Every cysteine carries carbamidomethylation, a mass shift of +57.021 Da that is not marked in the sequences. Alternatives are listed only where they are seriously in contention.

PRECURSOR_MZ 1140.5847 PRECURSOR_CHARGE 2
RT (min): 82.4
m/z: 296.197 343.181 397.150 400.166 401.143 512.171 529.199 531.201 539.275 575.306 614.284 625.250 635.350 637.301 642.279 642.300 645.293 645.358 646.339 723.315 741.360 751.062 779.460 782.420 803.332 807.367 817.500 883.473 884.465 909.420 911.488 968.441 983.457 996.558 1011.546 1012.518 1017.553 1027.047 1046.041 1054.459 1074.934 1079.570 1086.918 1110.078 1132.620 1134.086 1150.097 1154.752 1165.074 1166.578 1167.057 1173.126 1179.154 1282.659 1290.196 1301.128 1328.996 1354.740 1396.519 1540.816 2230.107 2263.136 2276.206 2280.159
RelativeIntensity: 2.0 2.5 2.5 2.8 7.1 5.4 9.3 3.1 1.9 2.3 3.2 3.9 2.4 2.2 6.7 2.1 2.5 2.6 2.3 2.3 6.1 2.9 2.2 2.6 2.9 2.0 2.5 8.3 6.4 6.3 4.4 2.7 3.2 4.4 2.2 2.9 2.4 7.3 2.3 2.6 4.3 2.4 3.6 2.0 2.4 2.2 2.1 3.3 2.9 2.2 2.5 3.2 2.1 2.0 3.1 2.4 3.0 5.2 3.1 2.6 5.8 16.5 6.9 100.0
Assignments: 401.143 b4, 512.171 b5-NH3, 529.199 b5, 625.250 b6-NH3, 635.350 y5, 642.279 b6, 741.360 b7, 782.420 y6, 883.473 y7, 909.420 b9-NH3, 983.457 b10, 996.558 y8, 1017.553 y19-NH3++, 1079.570 y9-H2O, 1354.740 y12, 2280.159 p
Assignment: DNGNQIVNAGSLTLTFNNLFK
ID confidence: confident
Competing matches: none
Error: +0.1 ppm
Backbone bonds with an ion: 10 of 20
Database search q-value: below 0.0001
Species: Flavobacterium johnsoniae
Stretches of unproven order: D1-N4, N8-A9, S11-T13, N17-K21

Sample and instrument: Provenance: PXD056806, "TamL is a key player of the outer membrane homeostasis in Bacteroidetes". Source species: Flavobacterium johnsoniae. Conditions of this sample: medium: CYE medium. Protein cleavage by trypsin. Instrument | timsTOF Pro.